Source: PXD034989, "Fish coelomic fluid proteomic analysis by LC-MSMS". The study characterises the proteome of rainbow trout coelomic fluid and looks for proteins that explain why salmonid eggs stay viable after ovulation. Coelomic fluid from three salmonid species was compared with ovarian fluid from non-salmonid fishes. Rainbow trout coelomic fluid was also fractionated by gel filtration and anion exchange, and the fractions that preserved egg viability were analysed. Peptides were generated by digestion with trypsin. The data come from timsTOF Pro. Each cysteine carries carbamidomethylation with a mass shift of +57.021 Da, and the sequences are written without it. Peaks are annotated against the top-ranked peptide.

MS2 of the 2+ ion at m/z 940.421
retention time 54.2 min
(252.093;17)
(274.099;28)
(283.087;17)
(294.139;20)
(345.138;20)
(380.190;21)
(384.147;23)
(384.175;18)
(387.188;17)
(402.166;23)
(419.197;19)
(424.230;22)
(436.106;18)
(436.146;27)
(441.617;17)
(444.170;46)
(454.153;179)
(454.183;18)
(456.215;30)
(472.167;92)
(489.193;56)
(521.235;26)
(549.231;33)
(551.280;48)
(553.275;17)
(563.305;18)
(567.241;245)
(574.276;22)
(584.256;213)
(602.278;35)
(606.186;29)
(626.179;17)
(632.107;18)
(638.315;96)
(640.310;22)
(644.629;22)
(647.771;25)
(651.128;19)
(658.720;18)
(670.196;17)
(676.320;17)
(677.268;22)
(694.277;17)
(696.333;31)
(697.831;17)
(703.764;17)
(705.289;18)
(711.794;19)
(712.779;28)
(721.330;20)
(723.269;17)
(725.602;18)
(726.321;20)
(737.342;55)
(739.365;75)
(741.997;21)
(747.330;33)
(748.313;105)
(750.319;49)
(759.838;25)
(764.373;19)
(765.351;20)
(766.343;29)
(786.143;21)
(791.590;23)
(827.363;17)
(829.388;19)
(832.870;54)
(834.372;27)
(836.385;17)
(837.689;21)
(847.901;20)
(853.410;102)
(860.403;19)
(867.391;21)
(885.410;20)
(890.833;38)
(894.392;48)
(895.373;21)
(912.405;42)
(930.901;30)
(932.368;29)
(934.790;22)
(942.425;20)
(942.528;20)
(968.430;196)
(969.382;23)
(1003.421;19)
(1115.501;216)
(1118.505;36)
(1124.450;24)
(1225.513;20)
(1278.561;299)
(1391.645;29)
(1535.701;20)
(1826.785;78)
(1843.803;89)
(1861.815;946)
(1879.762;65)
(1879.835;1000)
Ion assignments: 551.280 is y4; 638.315 is y5 +S; 739.365 is y6 +T; 853.410 is y7 +N; 968.430 is y8 +D; 1115.501 is y9 +F; 1278.561 is y10 +Y; 1391.645 is y11 +L; 696.333 is y11^2; 1535.701 is y13 +GS; 832.870 is y14^2 +E; 345.138 is b3 +QSE; 402.166 is b4 +G; 489.193 is b5 +S; 602.278 is b6 +L; 765.351 is b7 +Y; 912.405 is b8 +F; 836.385 is y7-NH3; 759.838 is y13-NH3^2; 867.391 is y15-H2O^2; 384.147 is b4-H2O; 472.167 is b5-NH3; 747.330 is b7-H2O; 748.313 is b7-NH3; 894.392 is b8-H2O; 895.373 is b8-NH3; 1124.450 is b10-NH3; 1225.513 is b11-NH3; 737.342 is a7; 1879.835 is parent; 387.188 is int(EGSL)
Best candidate: QSEGSLYFDNTSQFEK
Reliability: 99%
Other possibilities: none
Modified residues: none; Formula: C82H118N20O31; Monoisotopic mass: 1878.8272 Da; Backbone bonds with an ion: 11 of 15; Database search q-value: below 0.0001; Observed mass: 1878.827 Da; Residues whose order the peaks leave open: Q1-S2, Q13-K16